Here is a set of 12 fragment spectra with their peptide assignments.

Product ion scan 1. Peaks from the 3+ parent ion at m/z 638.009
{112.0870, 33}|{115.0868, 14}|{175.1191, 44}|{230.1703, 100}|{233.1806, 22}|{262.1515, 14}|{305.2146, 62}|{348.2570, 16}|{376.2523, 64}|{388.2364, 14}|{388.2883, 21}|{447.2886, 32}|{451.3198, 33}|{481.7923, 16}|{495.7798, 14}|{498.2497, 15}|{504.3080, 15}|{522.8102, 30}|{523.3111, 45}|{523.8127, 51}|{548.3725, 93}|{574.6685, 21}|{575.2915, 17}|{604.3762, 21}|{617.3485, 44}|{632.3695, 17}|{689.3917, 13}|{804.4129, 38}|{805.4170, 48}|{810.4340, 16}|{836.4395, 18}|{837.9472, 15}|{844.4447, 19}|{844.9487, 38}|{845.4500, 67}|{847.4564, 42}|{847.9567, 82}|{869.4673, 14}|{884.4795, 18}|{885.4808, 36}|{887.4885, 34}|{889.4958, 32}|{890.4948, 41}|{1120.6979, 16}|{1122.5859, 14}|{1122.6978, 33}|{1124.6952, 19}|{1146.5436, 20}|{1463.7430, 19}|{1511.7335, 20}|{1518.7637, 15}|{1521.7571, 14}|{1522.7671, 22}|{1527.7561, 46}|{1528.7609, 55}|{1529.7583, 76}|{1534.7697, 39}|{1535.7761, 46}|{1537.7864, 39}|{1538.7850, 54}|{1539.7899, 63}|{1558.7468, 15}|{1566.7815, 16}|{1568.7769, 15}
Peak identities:
451.3198: y1
548.3725: y2
376.2523: b1
447.2886: b2
504.3080: b3
632.3695: b4
689.3917: b5
804.4129: b6
1518.7637: y11-H2O
348.2570: a1
604.3762: a4
112.0870: immonium R-NH3
305.2146: tag ion
Assignment: [TMTpro]-AAGQGDM[Oxidation]RQEPK[TMTpro] [0.99]
Chemical formula: C67[13C]14H136N20[15N]4O26S
Cleavages seen: 8 of 11
Measured neutral mass: 1911.005 Da

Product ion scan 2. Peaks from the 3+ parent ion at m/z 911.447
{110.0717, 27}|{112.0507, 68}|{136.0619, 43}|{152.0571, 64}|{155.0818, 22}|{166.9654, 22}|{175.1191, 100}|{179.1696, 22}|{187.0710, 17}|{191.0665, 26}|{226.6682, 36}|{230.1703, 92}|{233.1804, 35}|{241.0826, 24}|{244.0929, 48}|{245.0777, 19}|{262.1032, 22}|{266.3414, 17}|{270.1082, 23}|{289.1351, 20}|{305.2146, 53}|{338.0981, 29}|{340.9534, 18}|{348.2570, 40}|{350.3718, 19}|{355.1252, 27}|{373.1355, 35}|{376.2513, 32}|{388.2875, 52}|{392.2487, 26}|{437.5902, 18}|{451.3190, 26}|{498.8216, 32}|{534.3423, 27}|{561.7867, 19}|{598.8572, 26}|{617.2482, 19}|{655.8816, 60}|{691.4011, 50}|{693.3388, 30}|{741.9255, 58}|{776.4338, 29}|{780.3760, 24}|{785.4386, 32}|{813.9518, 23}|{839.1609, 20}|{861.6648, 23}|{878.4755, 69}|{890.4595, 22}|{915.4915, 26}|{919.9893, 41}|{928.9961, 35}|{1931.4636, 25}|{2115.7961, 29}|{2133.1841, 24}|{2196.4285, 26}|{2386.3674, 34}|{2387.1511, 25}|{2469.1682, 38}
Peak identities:
191.0665: y2
262.1032: y3
376.2513: b1
498.8216: b4++
534.3423: b5++
598.8572: b6++
655.8816: b7++
691.4011: b8++
741.9255: b9++
785.4386: b10++
813.9518: b11++
878.4755: b12++
928.9961: b13++
244.0929: y3-H2O
373.1355: y4-H2O
776.4338: b10-H2O++
919.9893: b13-H2O++
348.2570: a1
305.2146: tag ion
Assignment: [TMTpro]-ASK[TMTpro]TAENATSGETLEENEAGD [0.99]
Chemical formula: C99[13C]14H184N26[15N]4O47
Cleavages seen: 13 of 20
Measured neutral mass: 2731.319 Da

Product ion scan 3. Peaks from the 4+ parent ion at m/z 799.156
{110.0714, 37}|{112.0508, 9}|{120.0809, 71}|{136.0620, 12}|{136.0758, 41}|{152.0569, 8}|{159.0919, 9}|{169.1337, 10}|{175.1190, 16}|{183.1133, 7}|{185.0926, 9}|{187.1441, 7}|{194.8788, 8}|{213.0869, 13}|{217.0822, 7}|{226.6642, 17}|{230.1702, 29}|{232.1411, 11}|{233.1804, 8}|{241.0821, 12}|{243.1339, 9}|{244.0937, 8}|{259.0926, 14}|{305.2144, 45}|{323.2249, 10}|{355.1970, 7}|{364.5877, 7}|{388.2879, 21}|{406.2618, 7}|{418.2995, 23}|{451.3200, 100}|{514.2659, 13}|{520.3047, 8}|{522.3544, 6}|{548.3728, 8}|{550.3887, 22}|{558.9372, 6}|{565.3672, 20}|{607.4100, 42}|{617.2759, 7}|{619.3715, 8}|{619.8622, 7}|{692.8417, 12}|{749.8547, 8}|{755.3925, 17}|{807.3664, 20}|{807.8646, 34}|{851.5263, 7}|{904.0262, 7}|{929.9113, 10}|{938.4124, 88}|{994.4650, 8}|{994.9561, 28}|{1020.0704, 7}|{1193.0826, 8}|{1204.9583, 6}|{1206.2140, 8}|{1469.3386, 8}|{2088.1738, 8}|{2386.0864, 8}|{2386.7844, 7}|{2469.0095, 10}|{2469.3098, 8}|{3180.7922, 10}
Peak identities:
451.3200: y1
550.3887: y2
607.4100: y3
406.2618: b1
755.3925: b4
749.8547: b10++
807.3664: b11++
938.4124: b13++
994.9561: b14++
514.2659: DRLE internal
120.0809: immonium F
305.2144: tag ion
807.8646: b11++ iso1
Assignment: [TMTpro]-TSFDDRLEDDDFDLIEENLGVK[TMTpro] [0.90]
Chemical formula: C127[13C]14H219N29[15N]4O50
Cleavages seen: 9 of 21
Measured neutral mass: 3192.595 Da

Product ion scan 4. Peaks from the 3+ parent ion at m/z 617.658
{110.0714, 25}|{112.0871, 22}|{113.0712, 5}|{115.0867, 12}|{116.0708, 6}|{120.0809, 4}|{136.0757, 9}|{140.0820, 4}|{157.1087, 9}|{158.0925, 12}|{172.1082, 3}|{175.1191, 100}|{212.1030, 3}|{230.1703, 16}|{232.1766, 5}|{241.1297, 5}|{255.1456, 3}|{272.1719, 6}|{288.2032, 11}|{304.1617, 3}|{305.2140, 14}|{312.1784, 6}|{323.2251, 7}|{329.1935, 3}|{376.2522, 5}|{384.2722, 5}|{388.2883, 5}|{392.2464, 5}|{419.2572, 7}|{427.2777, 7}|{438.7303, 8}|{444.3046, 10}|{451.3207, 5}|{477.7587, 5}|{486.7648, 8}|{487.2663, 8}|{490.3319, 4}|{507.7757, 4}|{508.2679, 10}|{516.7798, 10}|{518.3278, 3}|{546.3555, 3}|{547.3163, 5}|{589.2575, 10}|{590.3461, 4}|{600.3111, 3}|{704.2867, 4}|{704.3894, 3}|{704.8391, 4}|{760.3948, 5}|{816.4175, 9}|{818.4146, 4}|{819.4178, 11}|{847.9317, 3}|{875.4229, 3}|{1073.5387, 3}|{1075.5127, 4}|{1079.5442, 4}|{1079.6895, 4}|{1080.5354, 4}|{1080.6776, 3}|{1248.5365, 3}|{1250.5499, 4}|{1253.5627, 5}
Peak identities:
175.1191: y1
444.3046: y3
516.7798: y8++
419.2572: b1
518.3278: b2
704.3894: b4
819.4178: b5
157.1087: y1-H2O
158.0925: y1-NH3
427.2777: y3-NH3
507.7757: y8-H2O++
508.2679: y8-NH3++
490.3319: a2
112.0871: immonium R-NH3
305.2140: tag ion
Assignment: [TMTpro]-NVADDTRSEDLRR [0.95]
Chemical formula: C68[13C]7H128N24[15N]2O28
Cleavages seen: 6 of 12
Measured neutral mass: 1849.952 Da

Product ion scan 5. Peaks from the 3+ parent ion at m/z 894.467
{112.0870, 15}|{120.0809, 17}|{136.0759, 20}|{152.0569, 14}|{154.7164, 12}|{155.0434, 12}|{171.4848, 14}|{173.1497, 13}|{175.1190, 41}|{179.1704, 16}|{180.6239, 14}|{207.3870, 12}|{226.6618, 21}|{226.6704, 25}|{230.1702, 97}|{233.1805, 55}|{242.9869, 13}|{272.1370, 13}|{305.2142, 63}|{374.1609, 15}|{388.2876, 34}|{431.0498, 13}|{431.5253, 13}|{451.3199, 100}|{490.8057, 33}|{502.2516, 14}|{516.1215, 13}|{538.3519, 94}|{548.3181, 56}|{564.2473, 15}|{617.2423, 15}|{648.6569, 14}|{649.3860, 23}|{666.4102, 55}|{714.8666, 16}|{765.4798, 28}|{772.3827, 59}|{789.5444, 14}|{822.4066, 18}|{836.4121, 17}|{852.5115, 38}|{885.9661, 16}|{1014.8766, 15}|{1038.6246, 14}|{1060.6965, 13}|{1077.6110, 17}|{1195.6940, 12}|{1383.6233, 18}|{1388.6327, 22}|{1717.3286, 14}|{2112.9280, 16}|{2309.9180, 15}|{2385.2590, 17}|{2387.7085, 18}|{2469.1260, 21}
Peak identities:
451.3199: y1
538.3519: y2
666.4102: y3
765.4798: y4
852.5115: y5
490.8057: b4++
548.3181: b5++
714.8666: b8++
772.3827: b9++
836.4121: b10++
649.3860: y3-NH3
1077.6110: b5-H2O
305.2142: tag ion
Assignment: [TMTpro]-GK[TMTpro]ADDMSDDQGTSVQSK[TMTpro] [0.99]
Chemical formula: C92[13C]21H188N24[15N]6O41S
Cleavages seen: 10 of 16
Measured neutral mass: 2680.379 Da

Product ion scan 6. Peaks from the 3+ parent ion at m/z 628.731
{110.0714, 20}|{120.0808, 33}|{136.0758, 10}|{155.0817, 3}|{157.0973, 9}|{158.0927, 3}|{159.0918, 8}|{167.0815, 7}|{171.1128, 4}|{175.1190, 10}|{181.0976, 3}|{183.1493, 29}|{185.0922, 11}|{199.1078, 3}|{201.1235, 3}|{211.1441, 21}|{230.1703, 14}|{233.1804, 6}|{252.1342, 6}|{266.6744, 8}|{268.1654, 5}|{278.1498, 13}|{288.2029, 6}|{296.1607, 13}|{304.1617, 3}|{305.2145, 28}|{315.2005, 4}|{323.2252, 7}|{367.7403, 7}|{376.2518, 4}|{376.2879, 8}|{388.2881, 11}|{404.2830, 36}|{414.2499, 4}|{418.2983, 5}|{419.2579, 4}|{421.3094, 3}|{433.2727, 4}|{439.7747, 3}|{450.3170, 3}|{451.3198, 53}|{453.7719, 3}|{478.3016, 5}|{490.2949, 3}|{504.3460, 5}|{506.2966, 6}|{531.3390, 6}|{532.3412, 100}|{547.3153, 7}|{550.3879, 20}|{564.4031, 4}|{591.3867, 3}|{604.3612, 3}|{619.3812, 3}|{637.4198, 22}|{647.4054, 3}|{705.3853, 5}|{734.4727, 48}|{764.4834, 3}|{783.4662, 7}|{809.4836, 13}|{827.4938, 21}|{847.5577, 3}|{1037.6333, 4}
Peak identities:
451.3198: y1
550.3879: y2
637.4198: y3
734.4727: y4
367.7403: y4++
847.5577: y5
404.2830: b1
532.3412: b2
827.4938: b5
1037.6333: b7
809.4836: b5-H2O
376.2879: a1
504.3460: a2
157.0973: PS-CO internal
167.0815: PS-H2O internal
171.1128: PT-CO internal
181.0976: PT-H2O internal
183.1493: PL-CO internal
185.0922: PS internal
199.1078: PT internal
211.1441: PL internal
278.1498: PPT-H2O internal
296.1607: PPT internal
506.2966: PPTPL internal
619.3812: PPTPLL internal
305.2145: tag ion
Assignment: [TMTpro]-VQPPTPLLPSVK[TMTpro] [0.99]
Chemical formula: C76[13C]14H152N16[15N]4O22
Cleavages seen: 8 of 11
Measured neutral mass: 1883.171 Da

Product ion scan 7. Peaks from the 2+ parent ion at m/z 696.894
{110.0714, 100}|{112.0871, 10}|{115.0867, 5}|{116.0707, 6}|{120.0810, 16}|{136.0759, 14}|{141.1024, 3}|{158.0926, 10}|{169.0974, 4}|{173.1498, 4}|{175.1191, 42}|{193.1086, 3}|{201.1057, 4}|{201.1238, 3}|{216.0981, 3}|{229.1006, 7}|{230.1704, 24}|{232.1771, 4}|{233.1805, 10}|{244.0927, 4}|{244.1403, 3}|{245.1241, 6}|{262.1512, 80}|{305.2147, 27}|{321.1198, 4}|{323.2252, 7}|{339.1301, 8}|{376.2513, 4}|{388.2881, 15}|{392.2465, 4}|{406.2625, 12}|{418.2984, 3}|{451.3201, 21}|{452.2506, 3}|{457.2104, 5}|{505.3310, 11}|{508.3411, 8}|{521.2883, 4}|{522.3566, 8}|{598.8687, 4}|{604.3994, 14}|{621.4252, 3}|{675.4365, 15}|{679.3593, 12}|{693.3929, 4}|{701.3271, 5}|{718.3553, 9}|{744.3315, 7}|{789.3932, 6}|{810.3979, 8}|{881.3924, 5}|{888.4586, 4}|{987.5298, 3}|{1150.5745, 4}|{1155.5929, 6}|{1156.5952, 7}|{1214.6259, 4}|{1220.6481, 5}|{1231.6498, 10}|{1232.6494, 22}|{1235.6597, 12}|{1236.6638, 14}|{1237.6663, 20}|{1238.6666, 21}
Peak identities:
175.1191: y1
262.1512: y2
718.3553: y6
789.3932: y7
888.4586: y8
987.5298: y9
406.2625: b1
505.3310: b2
604.3994: b3
675.4365: b4
158.0926: y1-NH3
244.1403: y2-H2O
245.1241: y2-NH3
701.3271: y6-NH3
457.2104: PMLD internal
112.0871: immonium R-NH3
305.2147: tag ion
Assignment: [TMTpro]-TVVAPMLDSR [0.99]
Chemical formula: C54[13C]7H106N14[15N]2O18S
Cleavages seen: 6 of 9
Measured neutral mass: 1391.773 Da

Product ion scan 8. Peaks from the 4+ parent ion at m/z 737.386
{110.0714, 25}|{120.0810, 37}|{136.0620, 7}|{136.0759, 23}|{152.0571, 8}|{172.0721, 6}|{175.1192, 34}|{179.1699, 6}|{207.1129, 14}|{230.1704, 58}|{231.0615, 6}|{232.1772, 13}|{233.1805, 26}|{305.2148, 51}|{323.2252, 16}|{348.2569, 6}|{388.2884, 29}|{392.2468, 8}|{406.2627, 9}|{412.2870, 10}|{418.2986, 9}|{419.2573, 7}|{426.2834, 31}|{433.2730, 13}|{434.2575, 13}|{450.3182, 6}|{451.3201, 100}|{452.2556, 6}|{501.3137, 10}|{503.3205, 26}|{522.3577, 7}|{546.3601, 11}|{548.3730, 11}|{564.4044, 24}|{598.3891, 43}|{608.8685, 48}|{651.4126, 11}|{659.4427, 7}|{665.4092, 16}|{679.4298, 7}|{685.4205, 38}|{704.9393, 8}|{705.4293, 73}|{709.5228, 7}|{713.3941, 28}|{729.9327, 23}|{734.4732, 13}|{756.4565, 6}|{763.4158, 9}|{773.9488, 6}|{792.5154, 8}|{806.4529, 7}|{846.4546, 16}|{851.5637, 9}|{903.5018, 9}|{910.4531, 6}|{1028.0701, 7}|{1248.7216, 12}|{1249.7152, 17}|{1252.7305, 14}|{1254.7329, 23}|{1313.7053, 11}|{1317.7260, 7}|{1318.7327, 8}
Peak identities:
451.3201: y1
598.3891: y2
685.4205: y3
756.4565: y4
419.2573: b1
851.5637: b2
426.2834: b2++
503.3205: b4++
608.8685: b6++
665.4092: b7++
729.9327: b8++
120.0810: immonium F
305.2148: tag ion
Assignment: [TMTpro]-NK[TMTpro]PGPNIESGNEDDDASFK[TMTpro] [0.99]
Chemical formula: C108[13C]21H203N27[15N]6O44
Cleavages seen: 10 of 18
Measured neutral mass: 2945.515 Da

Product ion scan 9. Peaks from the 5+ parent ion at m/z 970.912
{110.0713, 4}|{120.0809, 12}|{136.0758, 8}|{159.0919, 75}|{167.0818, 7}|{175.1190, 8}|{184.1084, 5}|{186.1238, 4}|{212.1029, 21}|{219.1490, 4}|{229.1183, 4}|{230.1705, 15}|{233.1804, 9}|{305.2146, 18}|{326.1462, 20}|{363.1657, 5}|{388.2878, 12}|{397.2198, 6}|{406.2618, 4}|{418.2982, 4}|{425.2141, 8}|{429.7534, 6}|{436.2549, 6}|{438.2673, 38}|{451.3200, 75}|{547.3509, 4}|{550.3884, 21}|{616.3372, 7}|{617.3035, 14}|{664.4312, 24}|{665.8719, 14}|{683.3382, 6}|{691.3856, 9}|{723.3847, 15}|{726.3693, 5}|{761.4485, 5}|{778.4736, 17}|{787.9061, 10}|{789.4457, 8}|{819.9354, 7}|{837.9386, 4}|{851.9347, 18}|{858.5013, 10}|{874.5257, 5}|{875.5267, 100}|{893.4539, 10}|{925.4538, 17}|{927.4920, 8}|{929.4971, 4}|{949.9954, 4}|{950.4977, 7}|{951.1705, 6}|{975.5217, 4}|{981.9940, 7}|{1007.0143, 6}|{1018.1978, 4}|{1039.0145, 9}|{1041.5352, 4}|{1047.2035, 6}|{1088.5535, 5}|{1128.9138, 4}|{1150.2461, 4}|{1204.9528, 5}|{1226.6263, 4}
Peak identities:
451.3200: y1
550.3884: y2
664.4312: y3
778.4736: y4
875.5267: y5
438.2673: y5++
436.2549: b1
616.3372: b5++
665.8719: b6++
723.3847: b7++
787.9061: b8++
851.9347: b9++
925.4538: b10++
981.9940: b11++
1039.0145: b12++
1088.5535: b13++
1150.2461: b21+++
761.4485: y4-NH3
858.5013: y5-NH3
429.7534: y5-NH3++
184.1084: PN-CO internal
212.1029: PN internal
229.1183: EV internal
326.1462: PNN internal
425.2141: PNNV internal
547.3509: NK[TMTpro] internal
120.0809: immonium F
136.0758: immonium Y
159.0919: immonium W
305.2146: tag ion
Assignment: [TMTpro]-MSM[Oxidation]K[TMTpro]EVDEQM[Oxidation]LNVQNK[TMTpro]NSSYFVEWIPNNVK[TMTpro] [0.90] / [TMTpro]-M[Oxidation]SMK[TMTpro]EVDEQM[Oxidation]LNVQNK[TMTpro]NSSYFVEWIPNNVK[TMTpro] [0.10]
Localization is not certain.
Chemical formula: C189[13C]28H345N45[15N]8O64S3
Cleavages seen: 16 of 29
Measured neutral mass: 4849.524 Da

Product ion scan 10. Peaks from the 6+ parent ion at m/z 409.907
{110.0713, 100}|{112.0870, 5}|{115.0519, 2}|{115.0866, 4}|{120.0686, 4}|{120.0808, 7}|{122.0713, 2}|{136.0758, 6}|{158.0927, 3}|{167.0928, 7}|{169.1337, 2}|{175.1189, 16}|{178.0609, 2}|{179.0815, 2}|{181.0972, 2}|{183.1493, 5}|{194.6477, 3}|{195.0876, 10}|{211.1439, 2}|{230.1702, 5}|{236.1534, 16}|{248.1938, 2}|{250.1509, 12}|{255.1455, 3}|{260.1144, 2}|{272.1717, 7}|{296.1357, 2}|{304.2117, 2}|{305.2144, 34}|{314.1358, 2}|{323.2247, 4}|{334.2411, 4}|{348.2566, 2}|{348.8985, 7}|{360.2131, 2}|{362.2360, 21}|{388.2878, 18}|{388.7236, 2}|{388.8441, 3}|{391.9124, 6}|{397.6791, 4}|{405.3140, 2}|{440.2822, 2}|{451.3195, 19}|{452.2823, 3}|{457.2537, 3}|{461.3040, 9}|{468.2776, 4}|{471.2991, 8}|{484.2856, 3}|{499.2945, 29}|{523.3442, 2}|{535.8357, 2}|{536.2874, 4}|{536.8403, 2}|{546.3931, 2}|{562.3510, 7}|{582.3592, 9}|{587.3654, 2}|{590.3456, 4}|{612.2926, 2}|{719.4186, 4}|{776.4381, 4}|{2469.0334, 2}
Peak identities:
451.3195: y1
582.3592: y2
719.4186: y3
360.2131: y3++
776.4381: y4
388.7236: y4++
457.2537: y5++
536.2874: y7++
362.2360: b1
499.2945: b2
250.1509: b2++
348.8985: b4+++
587.3654: b5++
391.9124: b5+++
334.2411: a1
471.2991: a2
167.0928: HG-CO internal
183.1493: PL-CO internal
195.0876: HG internal
211.1439: PL internal
296.1357: GTH internal
546.3931: IK[TMTpro] internal
562.3510: K[TMTpro]E internal
110.0713: immonium H
305.2144: tag ion
Assignment: [TMTpro]-GHIK[TMTpro]EPLGTHGHMK[TMTpro] [0.99]
Chemical formula: C91[13C]21H183N25[15N]6O27S
Cleavages seen: 10 of 13
Measured neutral mass: 2453.398 Da

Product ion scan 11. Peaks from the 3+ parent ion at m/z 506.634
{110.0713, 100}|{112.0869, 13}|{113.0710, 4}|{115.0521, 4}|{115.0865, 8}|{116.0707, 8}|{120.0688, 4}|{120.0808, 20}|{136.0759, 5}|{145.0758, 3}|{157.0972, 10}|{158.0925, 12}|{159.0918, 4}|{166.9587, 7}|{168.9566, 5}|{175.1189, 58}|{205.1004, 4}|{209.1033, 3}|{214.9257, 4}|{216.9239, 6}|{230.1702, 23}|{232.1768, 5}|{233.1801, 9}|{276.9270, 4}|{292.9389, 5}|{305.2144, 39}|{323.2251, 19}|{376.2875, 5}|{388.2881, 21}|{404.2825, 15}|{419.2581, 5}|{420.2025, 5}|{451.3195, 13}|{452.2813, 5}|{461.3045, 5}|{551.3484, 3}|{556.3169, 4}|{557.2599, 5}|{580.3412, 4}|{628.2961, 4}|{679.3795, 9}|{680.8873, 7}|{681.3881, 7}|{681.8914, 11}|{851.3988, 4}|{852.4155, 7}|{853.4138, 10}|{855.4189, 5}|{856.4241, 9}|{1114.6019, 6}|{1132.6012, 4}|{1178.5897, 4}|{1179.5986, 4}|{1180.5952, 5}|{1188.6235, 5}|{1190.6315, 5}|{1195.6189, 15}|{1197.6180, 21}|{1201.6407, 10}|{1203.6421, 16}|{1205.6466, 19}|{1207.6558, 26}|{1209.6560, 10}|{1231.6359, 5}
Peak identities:
175.1189: y1
1114.6019: y7
404.2825: b1
551.3484: b2
158.0925: y1-NH3
376.2875: a1
112.0869: immonium R-NH3
120.0808: immonium F
305.2144: tag ion
Assignment: [TMTpro]-VFSGK[TMTpro]SER [0.90]
Chemical formula: C55[13C]14H114N14[15N]4O19
Cleavages seen: 3 of 7
Measured neutral mass: 1516.880 Da

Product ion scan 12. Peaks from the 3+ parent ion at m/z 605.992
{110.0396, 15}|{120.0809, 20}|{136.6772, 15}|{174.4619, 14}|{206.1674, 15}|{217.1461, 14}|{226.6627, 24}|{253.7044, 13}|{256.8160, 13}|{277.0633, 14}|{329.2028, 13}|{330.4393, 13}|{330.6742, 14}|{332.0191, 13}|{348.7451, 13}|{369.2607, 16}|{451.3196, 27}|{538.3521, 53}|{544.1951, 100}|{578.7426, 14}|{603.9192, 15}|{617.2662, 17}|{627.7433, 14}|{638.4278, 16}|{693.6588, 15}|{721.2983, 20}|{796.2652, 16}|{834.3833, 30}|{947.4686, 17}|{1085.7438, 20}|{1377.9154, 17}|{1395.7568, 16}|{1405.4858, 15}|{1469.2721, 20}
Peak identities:
451.3196: y1
538.3521: y2
721.2983: b5
834.3833: b6
947.4686: b7
120.0809: immonium F
Assignment: [Acetyl]-MDFREILM[Oxidation]IASK[TMTpro] [0.90]
Chemical formula: C74[13C]7H135N17[15N]2O23S2
Cleavages seen: 5 of 11
Measured neutral mass: 1814.954 Da

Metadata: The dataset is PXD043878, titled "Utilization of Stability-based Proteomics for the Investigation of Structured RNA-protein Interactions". The sample was prepared from Homo sapiens. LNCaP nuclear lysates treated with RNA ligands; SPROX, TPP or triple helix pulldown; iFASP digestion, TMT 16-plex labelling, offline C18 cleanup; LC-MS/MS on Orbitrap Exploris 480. Sample conditions: strain: LNCaP; material: nuclear lysate. Enzyme used for proteolysis: trypsin. Peptides were fragmented with HCD and the spectra were recorded on Orbitrap Exploris 480.